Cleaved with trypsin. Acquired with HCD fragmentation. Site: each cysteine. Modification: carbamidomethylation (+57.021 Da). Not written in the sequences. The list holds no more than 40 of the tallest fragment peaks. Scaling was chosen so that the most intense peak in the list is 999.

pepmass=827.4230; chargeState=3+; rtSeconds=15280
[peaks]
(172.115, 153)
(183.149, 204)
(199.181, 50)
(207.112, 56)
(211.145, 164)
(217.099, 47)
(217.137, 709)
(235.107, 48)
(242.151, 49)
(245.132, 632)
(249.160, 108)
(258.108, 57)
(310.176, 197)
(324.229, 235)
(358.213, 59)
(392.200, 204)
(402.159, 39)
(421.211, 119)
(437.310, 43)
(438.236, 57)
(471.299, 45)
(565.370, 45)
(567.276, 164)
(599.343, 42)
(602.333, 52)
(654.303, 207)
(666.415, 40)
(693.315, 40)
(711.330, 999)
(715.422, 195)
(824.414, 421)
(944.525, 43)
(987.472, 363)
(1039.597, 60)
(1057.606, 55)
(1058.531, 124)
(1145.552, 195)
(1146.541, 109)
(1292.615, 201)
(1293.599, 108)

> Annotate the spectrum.
310.176	y2 +YK
438.236	y3 +Q
567.276	y4 +E
654.303	y5 +S
711.330	y6 +G
824.414	y7 +L
987.472	y8 +Y
1145.552	y10 +SA
1292.615	y11 +F
245.132	b2 +ML
392.200	b3 +F
602.333	b5 +PI
715.422	b6 +L
1057.606	b9 +LQT
421.211	y3-NH3
693.315	y6-H2O
1039.597	b9-H2O
217.137	a2
183.149	int. PI-CO
207.112	int. FS-CO
211.145	int. PI
217.099	int. FS-H2O
235.107	int. FS
242.151	int. LQ
258.108	int. EQ
324.229	int. PIL
358.213	int. LFP
402.159	int. GSEQ
437.310	int. PILL
471.299	int. LFPI
565.370	int. PILLQ
666.415	int. PILLQT

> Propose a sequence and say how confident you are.
MLFPILLQTMFSAYLGSEQYK
Confidence in the match: high
Other candidates: nothing close

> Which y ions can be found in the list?
y2, y3, y4, y5, y6, y7, y8, y10 and y11.